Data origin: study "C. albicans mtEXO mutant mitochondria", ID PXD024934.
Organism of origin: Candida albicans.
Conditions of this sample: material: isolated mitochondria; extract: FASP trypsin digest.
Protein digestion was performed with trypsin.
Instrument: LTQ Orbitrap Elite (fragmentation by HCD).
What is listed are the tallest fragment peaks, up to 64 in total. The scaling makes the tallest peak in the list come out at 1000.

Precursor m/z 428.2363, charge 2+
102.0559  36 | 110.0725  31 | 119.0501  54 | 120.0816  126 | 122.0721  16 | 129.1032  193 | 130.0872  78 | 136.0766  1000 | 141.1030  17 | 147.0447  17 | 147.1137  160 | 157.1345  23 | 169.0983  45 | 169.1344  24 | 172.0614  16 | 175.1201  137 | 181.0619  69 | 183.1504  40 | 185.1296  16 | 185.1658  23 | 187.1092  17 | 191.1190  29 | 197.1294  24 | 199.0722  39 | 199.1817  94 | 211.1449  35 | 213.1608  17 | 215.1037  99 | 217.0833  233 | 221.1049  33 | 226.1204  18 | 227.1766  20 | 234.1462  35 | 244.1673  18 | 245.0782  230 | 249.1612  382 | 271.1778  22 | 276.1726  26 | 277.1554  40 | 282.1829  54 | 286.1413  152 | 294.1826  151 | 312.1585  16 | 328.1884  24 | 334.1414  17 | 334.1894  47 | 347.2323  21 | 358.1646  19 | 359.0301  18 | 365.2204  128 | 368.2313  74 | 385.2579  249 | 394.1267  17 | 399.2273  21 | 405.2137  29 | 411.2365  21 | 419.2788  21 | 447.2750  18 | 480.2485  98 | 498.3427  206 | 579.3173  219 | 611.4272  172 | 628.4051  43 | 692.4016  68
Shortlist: {"YIVDAFK": "99%"}
Molecular formula: C42H62N8O11
Monoisotopic mass: 854.4538 Da
Error: +5.0 ppm
Share of listed intensity explained: 56%
Bond coverage: 6 of 6
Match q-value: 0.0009
Source protein: Heat shock protein SSC1, mitochondrial (SSC1, P83784)
Protein's organism: Candida albicans
Neutral mass: 854.458 Da
Matched peaks:
102.0559  36 = ? | 110.0725  31 = ? | 119.0501  54 = ? | 120.0816  126 = imm(F) | 122.0721  16 = ? | 129.1032  193 = y1-H2O | 130.0872  78 = y1-NH3 | 136.0766  1000 = imm(Y) | 141.1030  17 = ? | 147.0447  17 = ? | 147.1137  160 = y1 | 157.1345  23 = ? | 169.0983  45 = ? | 169.1344  24 = ? | 172.0614  16 = ? | 175.1201  137 = ? | 181.0619  69 = ? | 183.1504  40 = ? | 185.1296  16 = ? | 185.1658  23 = internal IV-CO | 187.1092  17 = internal VD-CO | 191.1190  29 = ? | 197.1294  24 = ? | 199.0722  39 = ? | 199.1817  94 = ? | 211.1449  35 = ? | 213.1608  17 = internal IV | 215.1037  99 = internal VD | 217.0833  233 = ? | 221.1049  33 = ? | 226.1204  18 = ? | 227.1766  20 = ? | 234.1462  35 = ? | 244.1673  18 = ? | 245.0782  230 = ? | 249.1612  382 = a2 | 271.1778  22 = ? | 276.1726  26 = y2-H2O | 277.1554  40 = b2 | 282.1829  54 = ? | 286.1413  152 = internal VDA | 294.1826  151 = y2 | 312.1585  16 = ? | 328.1884  24 = internal IVD | 334.1414  17 = internal DAF | 334.1894  47 = ? | 347.2323  21 = ? | 358.1646  19 = ? | 359.0301  18 = ? | 365.2204  128 = y3 | 368.2313  74 = ? | 385.2579  249 = ? | 394.1267  17 = ? | 399.2273  21 = internal IVDA | 405.2137  29 = ? | 411.2365  21 = ? | 419.2788  21 = ? | 447.2750  18 = ? | 480.2485  98 = y4 | 498.3427  206 = ? | 579.3173  219 = y5 | 611.4272  172 = ? | 628.4051  43 = ? | 692.4016  68 = y6